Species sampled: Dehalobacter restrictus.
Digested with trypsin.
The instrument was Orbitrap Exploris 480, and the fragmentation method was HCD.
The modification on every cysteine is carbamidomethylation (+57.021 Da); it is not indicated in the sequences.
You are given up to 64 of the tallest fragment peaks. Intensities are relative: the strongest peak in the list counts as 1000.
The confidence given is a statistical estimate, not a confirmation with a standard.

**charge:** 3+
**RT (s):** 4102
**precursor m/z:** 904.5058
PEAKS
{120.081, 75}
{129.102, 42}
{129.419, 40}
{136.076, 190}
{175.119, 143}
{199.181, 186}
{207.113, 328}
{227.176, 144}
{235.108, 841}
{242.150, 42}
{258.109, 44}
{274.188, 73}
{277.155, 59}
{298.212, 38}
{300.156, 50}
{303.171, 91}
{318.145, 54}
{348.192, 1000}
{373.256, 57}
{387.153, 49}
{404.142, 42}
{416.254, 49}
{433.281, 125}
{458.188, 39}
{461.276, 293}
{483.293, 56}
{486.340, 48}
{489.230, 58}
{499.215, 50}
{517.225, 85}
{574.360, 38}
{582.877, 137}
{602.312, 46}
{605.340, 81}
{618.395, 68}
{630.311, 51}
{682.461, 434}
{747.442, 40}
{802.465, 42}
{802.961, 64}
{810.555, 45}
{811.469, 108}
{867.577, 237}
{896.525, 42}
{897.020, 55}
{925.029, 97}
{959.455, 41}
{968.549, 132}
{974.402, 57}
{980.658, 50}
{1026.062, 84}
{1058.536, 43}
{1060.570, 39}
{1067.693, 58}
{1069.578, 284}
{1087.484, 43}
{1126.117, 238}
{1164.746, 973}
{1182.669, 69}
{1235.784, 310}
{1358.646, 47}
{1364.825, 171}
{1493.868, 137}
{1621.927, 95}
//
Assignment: AYLILSDSGGIQEEAPSLGKPVLVVR
Probability: 0.99
Competing matches: none close
Modified residues: none; Formula: C122H203N31O38; Monoisotopic mass: 2710.4905 Da; Mass error: +1.9 ppm; Explained intensity: 88%; Bonds covered: 22 of 25; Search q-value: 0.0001; Taxon: Dehalobacter restrictus; Measured neutral mass: 2710.496 Da; Stretches of unproven order: A1-Y2, G10-I11, P21-V22
Identified fragments: 136.076 -> immonium Y, 175.119 -> y(1)+, 199.181 -> internal LI-CO, 207.113 -> a(2)+, 227.176 -> internal LI, 235.108 -> b(2)+, 242.150 -> internal IQ, 258.109 -> internal QE, 274.188 -> y(2)+, 277.155 -> internal YL, 348.192 -> b(3)+, 373.256 -> y(3)+, 387.153 -> internal QEE, 433.281 -> a(4)+, 458.188 -> internal QEEA, 461.276 -> b(4)+, 483.293 -> internal PSLGK, 486.340 -> y(4)+, 574.360 -> b(5)+, 582.877 -> y(11)++, 618.395 -> y(12)++, 682.461 -> y(6)+, 747.442 -> y(14)++, 802.465 -> y(15)-H2O++, 802.961 -> y(15)-NH3++, 810.555 -> y(7)+, 811.469 -> y(15)++, 867.577 -> y(8)+, 896.525 -> y(17)++, 897.020 -> y(17)++ isotope, 925.029 -> y(18)++, 968.549 -> y(19)++, 980.658 -> y(9)+, 1026.062 -> y(20)++, 1060.570 -> y(21)-H2O++, 1067.693 -> y(10)+, 1069.578 -> y(21)++, 1126.117 -> y(22)++, 1164.746 -> y(11)+, 1182.669 -> y(23)++, 1235.784 -> y(12)+, 1364.825 -> y(13)+, 1493.868 -> y(14)+, 1621.927 -> y(15)+